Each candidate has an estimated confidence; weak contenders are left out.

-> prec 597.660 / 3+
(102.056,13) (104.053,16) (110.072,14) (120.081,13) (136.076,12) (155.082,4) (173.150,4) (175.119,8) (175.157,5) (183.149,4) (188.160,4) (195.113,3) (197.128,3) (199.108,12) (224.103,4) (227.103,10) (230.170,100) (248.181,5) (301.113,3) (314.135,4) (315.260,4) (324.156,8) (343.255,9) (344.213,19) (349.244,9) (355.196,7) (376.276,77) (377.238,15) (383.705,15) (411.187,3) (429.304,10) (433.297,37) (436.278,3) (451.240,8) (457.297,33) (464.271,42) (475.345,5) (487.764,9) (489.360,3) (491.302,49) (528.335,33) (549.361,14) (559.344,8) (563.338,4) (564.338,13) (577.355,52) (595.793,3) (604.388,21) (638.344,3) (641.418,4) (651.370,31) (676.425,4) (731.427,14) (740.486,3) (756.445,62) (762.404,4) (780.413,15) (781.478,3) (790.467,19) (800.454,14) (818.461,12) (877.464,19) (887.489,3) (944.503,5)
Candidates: {"(+229.16)-NLALDMGNEIDK(+229.16)": "99%"}
PTMs: a TMT 6/10/11-plex tag on the N-terminus and a TMT 6/10/11-plex tag on K12
Backbone bonds with an ion: 10 of 11
Residues the ladder does not order: N8-E9
Peak assignments: [(230.170, "cleaved tag"), (376.276, "y1"), (756.445, "b5"), (491.302, "y2"), (457.297, "b2"), (528.335, "b3"), (604.388, "y3"), (344.213, "b1"), (104.053, "Imm-M"), (102.056, "Imm-E"), (429.304, "a2"), (944.503, "b7"), (641.418, "b4"), (887.489, "b6"), (301.113, "internal-GNE")]
Another precursor seems to contribute: (+229.16)-FSLPGSPPESMGK(+229.16)/3 at m/z 597.99, with y2 433.297, b2 464.271, y3 564.338, b3 577.355, y4 651.370, b5 731.427, y5 780.413, b6 818.461, y6 877.464

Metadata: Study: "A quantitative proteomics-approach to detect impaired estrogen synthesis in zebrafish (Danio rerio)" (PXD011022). Sample origin: Danio rerio. Sample details: material: testis; time: 21 days exposure. Proteins were digested with trypsin. Instrument used: Q Exactive.